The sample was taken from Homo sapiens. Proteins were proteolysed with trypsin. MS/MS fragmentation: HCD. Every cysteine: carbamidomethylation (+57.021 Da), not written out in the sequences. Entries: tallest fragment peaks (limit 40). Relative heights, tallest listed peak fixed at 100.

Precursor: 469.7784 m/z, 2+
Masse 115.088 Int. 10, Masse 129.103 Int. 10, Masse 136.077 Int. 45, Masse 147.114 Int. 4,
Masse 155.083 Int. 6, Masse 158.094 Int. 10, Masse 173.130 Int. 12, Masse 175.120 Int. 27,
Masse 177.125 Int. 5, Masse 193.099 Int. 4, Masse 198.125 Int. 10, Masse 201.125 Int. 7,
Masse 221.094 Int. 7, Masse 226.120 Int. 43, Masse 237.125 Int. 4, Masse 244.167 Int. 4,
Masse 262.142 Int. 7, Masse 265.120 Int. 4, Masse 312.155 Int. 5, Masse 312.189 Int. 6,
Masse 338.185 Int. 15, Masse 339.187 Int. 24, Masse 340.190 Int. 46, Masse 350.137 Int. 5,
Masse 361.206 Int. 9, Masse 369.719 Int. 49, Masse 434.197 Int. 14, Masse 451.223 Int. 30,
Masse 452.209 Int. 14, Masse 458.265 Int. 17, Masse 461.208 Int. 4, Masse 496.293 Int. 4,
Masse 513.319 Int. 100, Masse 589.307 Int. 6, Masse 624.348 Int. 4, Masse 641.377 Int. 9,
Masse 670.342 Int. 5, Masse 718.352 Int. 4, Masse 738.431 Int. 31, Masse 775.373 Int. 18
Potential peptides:
1. LSPQPQIR, very high
Modified residues: none
Formula: C41H71N13O12
Precursor error: +8.2 ppm
Intensity explained: 49%
Backbone bonds with an ion: 4 of 7
Protein: Coiled-coil domain-containing protein 14 (CCDC14, Q49A88)
Residues: 797-804
Order not shown by the fragments: L1-S2, P5-I7
Peak annotations:
158.094	y1-NH3
173.130	a2
175.120	y1
198.125	int(PQ-CO)
201.125	b2
226.120	int(PQ)
361.206	y6-NH3 2+
369.719	y6 2+
496.293	y4-NH3
513.319	y4
624.348	y5-NH3
641.377	y5
738.431	y6